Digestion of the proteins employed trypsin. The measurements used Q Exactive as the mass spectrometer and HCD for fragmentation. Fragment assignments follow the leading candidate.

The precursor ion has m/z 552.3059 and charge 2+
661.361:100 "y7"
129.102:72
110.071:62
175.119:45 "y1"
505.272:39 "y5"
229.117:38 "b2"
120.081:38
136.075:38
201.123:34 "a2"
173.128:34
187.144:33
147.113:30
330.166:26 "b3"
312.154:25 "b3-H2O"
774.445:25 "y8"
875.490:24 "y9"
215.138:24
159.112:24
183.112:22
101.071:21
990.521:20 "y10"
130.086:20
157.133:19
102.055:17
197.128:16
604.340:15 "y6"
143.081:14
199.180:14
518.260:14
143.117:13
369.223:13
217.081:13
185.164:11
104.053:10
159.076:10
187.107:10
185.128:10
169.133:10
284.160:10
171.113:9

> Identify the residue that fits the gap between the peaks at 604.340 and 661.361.
Peak-to-peak difference 57.021; matches glycine (G), residue mass 57.021.

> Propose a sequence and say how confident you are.
IDTLGVSAATR, high

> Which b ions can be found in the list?
b2 and b3.